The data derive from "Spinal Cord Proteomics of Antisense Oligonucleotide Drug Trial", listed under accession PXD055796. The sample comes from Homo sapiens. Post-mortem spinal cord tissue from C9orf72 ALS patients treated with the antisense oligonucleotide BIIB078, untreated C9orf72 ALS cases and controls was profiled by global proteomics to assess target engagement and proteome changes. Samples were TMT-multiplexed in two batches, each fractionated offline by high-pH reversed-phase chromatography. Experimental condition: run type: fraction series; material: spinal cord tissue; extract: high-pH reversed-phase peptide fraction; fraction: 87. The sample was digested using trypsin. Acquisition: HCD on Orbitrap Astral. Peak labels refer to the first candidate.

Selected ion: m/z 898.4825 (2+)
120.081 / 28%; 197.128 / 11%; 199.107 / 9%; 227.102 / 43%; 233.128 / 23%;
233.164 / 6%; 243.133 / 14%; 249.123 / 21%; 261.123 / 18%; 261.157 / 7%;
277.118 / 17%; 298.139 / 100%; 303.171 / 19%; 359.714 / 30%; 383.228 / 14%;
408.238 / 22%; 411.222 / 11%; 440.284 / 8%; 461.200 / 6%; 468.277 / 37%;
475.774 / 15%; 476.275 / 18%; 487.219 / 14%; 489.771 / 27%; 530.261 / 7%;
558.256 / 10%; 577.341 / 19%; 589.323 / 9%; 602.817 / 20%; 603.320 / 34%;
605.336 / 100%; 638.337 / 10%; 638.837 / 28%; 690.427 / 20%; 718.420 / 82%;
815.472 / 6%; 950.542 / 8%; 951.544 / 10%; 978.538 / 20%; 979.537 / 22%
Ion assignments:
- immonium F, 120.08
- y2-H2O, 243.13
- internal-PEA, 298.14
- internal-PEAI, 411.22
- a1, 440.28
- internal-YPEA, 461.20
- b1, 468.28
- internal-PYPE, 487.22
- internal-PYPEA, 558.26
- a2, 577.34
- b7++, 602.82
- b2, 605.34
- b8++, 638.34
- a3, 690.43
- b3, 718.42
- b4, 815.47
- a5, 950.54
- b5, 978.54
- b5 13C, 979.54
Possible sequences:
* (tmtpro)-YHLPYPEAIFEI	near certain, 99%
Modifications: a TMTpro tag on the N-terminus; Calculated monoisotopic mass: 1794.9517 Da; Mass error: -0.7 ppm; Intensity explained: 58%; Species: Homo sapiens; Observed mass: 1794.950 Da